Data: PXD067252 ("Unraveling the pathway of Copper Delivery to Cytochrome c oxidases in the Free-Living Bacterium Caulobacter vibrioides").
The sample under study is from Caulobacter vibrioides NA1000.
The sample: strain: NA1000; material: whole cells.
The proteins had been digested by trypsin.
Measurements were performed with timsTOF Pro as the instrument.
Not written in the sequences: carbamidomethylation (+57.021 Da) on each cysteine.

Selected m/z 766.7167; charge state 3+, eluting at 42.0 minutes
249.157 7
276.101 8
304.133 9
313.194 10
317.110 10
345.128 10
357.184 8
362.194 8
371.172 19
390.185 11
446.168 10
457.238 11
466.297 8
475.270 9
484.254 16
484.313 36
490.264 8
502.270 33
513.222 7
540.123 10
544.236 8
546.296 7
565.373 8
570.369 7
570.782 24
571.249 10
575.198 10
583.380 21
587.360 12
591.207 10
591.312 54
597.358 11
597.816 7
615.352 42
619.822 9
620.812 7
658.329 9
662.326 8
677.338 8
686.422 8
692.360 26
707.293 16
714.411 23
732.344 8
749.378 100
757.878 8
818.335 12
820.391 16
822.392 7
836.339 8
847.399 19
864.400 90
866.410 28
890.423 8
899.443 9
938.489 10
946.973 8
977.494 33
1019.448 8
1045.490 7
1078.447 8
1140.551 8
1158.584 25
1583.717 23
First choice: MGSLLLVDSGGQYLDGTTDVTR (confidence 0.99)
Explained intensity: 54% | Bond coverage: 11 of 21 | Source protein: Xaa-pro aminopeptidase (CCNA_01593, A0A0H3C8H0) | Protein's organism: Caulobacter vibrioides | Neutral mass: 2297.128 Da | Residues the ladder does not order: M1-S3, D8-Q12, D19-R22
Identified fragments: 749.378 (y7); 864.400 (y8); 591.312 (y5); 615.352 (b6); 502.270 (b5); 977.494 (y9); 692.360 (y6); 1158.584 (b12); 570.782 (y10^2); 714.411 (b7); 371.172 (b4-H2O); 484.254 (b5-H2O); 587.360 (a6); 317.110 (internal DSGG); 1140.551 (y10); 890.423 (y17-NH3^2); 276.101 (b3); 490.264 (y4); 732.344 (y7-NH3); 946.973 (y18-NH3^2)